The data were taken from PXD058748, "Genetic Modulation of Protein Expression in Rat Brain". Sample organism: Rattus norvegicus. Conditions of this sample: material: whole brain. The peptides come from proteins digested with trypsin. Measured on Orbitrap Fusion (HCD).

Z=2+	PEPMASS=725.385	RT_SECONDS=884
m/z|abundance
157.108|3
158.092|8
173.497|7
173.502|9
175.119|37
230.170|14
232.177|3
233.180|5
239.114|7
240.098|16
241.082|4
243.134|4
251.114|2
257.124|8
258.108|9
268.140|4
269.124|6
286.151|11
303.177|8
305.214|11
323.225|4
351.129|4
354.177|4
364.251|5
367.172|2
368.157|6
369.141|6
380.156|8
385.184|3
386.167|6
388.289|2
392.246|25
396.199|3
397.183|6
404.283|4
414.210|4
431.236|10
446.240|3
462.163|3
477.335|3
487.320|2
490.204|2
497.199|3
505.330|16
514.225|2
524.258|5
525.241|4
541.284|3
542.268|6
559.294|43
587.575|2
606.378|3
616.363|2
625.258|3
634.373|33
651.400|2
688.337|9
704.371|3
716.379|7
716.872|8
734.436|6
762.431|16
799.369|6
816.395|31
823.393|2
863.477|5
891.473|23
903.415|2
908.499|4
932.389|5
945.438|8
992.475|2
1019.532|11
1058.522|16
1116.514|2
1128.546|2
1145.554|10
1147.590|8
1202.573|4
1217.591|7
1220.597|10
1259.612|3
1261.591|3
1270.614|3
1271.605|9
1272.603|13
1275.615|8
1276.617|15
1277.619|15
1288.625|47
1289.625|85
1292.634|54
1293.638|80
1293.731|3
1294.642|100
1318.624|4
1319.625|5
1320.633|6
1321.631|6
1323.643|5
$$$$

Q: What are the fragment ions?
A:
y1 175.119
y2 303.177
y3 431.236
y4 559.294
y5 688.337
y6 816.395
y7 945.438
y8 1058.522
b1 392.246
b2 505.330
b3 634.373
b4 762.431
b5 891.473
b6 1019.532
b7 1147.590
y1-H2O 157.108
y1-NH3 158.092
y2-NH3 286.151
y3-NH3 414.210
y4-H2O 541.284
y4-NH3 542.268
y6-NH3 799.369
b2-H2O 487.320
b3-H2O 616.363
a1 364.251
a2 477.335
a3 606.378
a4 734.436
a5 863.477
precursor-H2O^2 716.379
precursor-NH3^2 716.872
internal QEQ-H2O 368.157
internal QQQ 385.184
internal QEQ 386.167
internal QEQQ 514.225
whole tag 305.214

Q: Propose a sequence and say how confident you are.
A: [TMTpro]-SLEQEQQQR
Conf.: high, 99%
Next best: none

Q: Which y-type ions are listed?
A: y1, y2, y3, y4, y5, y6, y7 and y8.

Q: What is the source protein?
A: Prostate tumor-overexpressed gene 1 protein homolog (Ptov1, Q5U2W6), residues 404 to 412.

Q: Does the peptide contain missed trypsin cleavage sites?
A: None were missed.